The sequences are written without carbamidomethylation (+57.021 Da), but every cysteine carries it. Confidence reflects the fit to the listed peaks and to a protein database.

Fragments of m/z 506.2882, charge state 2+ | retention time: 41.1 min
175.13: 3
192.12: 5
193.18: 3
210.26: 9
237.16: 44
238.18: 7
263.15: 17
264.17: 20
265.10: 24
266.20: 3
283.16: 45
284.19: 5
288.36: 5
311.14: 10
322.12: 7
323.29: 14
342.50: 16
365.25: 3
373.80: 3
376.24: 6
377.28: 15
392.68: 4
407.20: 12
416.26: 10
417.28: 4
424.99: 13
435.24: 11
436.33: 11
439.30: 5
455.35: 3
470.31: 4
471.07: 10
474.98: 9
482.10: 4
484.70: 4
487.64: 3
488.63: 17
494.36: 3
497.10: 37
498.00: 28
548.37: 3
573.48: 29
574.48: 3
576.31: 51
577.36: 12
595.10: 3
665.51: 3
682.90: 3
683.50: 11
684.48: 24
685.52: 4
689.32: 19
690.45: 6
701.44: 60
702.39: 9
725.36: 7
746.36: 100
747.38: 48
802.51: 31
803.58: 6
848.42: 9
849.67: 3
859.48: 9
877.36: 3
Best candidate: YFQHLLGK(+6.02)
Confidence in the match: secure
Formula: C43[13C]6H72N12O11
Error: -2.6 ppm
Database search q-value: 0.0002
Protein: Hypoxia up-regulated protein 1 (Hyou1, Q9JKR6)
Residues: 99-106
Order not shown by the fragments: none
Explained peaks: 192.12 is y_2-H2O, 210.26 is y_2, 283.16 is a_2, 311.14 is b_2, 323.29 is y_3, 424.99 is y_7²⁺, 436.33 is y_4, 439.30 is b_3, 497.10 is precursor-H2O²⁺, 573.48 is y_5, 574.48 is y_5 iso1, 576.31 is b_4, 577.36 is b_4 iso1, 683.50 is y_6-H2O, 684.48 is y_6-NH3, 685.52 is y_6-NH3 iso1, 689.32 is b_5, 690.45 is b_5 iso1, 701.44 is y_6, 702.39 is y_6 iso1, 802.51 is b_6, 803.58 is b_6 iso1, 848.42 is y_7, 859.48 is b_7

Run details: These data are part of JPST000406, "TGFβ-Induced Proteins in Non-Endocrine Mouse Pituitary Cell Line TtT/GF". Sample source (organism): Mus musculus. Recorded for this sample: strain: TtT/GF; material: cultured cells; silac mix: vehicle (light) and TGFβ (heavy); fraction: fraction 21. The enzyme used for digestion was trypsin. Instrument used: LTQ Orbitrap. The fragment scans are low resolution (about ±0.5 m/z).